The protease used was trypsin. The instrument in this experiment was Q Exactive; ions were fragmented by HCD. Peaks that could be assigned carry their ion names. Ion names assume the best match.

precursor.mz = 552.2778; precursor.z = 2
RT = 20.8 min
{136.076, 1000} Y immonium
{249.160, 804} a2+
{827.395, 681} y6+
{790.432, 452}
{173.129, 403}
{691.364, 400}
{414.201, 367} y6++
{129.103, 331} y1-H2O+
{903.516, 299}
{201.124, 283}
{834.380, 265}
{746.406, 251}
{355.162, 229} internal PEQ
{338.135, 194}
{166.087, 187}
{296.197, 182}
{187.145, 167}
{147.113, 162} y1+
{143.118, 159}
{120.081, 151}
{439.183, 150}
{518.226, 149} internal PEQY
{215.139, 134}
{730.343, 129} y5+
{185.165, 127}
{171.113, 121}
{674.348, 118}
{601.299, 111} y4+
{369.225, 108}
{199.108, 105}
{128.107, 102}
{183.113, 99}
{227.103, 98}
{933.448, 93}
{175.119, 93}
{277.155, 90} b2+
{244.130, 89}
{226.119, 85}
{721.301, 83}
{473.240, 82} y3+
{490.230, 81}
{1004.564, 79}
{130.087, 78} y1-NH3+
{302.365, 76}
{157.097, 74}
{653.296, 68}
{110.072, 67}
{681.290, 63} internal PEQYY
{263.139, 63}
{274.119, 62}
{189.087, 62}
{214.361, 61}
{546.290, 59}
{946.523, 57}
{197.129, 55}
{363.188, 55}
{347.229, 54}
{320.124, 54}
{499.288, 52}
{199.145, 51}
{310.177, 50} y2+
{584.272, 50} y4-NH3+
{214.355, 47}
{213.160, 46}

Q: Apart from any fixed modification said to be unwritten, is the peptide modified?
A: Negative.

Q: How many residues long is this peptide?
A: Length: 8 residues.

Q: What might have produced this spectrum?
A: YLPEQYYK
Estimated confidence: 0.99

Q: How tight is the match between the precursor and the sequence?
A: Calculation gives m/z 552.2740, hence an error of +6.8 ppm.

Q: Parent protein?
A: Efflux RND transporter periplasmic adaptor subunit (O6C86_09745, A0A2S6FAU6), residues 206 to 213; the same sequence is also encoded elsewhere (other genes: 4).

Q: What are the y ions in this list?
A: y1, y2, y3, y4, y5 and y6.

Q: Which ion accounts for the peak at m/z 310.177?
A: The peak at m/z 310.177 belongs to y2+, i.e. the last 2 residues (YK), charge 1+.